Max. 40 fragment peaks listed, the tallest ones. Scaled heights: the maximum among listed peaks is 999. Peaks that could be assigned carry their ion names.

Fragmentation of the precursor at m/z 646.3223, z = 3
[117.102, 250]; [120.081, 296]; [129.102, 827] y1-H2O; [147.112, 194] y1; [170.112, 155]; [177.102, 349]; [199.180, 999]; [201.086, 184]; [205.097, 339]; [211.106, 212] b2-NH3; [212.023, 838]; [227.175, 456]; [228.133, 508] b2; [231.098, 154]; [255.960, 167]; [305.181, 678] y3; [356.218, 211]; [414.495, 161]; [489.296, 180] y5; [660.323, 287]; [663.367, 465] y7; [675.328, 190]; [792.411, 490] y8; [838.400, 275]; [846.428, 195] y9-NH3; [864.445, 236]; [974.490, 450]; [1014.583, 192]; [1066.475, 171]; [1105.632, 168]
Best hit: VQM(+15.99)AKEEELAESSAISAK - highly likely
PTMs: oxidation on M3; Precursor error: -0.4 ppm; Intensity explained: 36%; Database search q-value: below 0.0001; Source protein: Chromosome partition protein Smc (smc, P51834); Location: 248-265; Organism: Bacillus subtilis; Precursor neutral mass: 1935.945 Da; Order not fixed by the main ion series: V1-Q2, M3-A10, A14-I15, S16-A17

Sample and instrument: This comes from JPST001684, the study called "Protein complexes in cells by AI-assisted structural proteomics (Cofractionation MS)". This one is from Bacillus subtilis subsp. subtilis str. 168. Sample conditions: strain: 168. The sample was digested using trypsin. These spectra were measured on Q Exactive.